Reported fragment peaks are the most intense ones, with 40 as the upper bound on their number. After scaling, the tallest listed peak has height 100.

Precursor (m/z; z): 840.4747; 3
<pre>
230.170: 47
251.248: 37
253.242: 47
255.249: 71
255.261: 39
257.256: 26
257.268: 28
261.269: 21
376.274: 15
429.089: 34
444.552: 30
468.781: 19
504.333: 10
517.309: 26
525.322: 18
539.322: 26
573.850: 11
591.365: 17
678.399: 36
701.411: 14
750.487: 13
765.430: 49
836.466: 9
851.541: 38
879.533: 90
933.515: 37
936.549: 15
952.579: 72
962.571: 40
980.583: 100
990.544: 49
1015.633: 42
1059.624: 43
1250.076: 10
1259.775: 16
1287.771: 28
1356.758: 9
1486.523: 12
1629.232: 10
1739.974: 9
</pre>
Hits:
1. [TMT6plex]-YK[TMT6plex]ETPPINQGPASSSQK[TMT6plex], probability 99%
Modified residues: a TMT 6/10/11-plex tag on the N-terminus, a TMT 6/10/11-plex tag on K2 and a TMT 6/10/11-plex tag on K17
Calculated monoisotopic mass: 2518.4000 Da
Error: +0.9 ppm
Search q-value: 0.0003
Observed mass: 2518.402 Da
Order not fixed by the main ion series: Y1-K2, P6-I7
Fragment ions:
<pre>
230.170: 47 <cleaved tag>
251.248: 37 <n/a>
253.242: 47 <n/a>
255.249: 71 <n/a>
255.261: 39 <n/a>
257.256: 26 <n/a>
257.268: 28 <n/a>
261.269: 21 <n/a>
376.274: 15 <y1>
429.089: 34 <n/a>
444.552: 30 <n/a>
468.781: 19 <n/a>
504.333: 10 <y2>
517.309: 26 <n/a>
525.322: 18 <n/a>
539.322: 26 <b5++>
573.850: 11 <n/a>
591.365: 17 <y3>
678.399: 36 <y4>
701.411: 14 <b8++>
750.487: 13 <b2>
765.430: 49 <y5>
836.466: 9 <y6>
851.541: 38 <a3>
879.533: 90 <b3>
933.515: 37 <y7>
936.549: 15 <n/a>
952.579: 72 <n/a>
962.571: 40 <b4-H2O>
980.583: 100 <b4>
990.544: 49 <y8>
1015.633: 42 <n/a>
1059.624: 43 <b5-H2O>
1250.076: 10 <n/a>
1259.775: 16 <a7>
1287.771: 28 <b7>
1356.758: 9 <n/a>
1486.523: 12 <n/a>
1629.232: 10 <n/a>
1739.974: 9 <n/a>
</pre>

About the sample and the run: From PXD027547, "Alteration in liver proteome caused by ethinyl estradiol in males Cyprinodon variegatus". The biological material was derived from Cyprinodon variegatus. Liver proteins extracted in urea/thiourea/CHAPS by sonication, acetone precipitated, trypsin digested, TMT10-plex labelled, pooled, high-pH reversed-phase fractionated into 8 fractions; nanoLC (EASY-nLC) ESI-MS/MS on LTQ Orbitrap Elite. Conditions of this sample: run type: fraction series; material: liver; sex: male; TMT mix: 5 ethinyl estradiol 100 ng/L pools and 5 solvent control (DMSO) pools; time: 7 days exposure. The peptides result from digestion with trypsin. The instrument was LTQ Orbitrap Elite.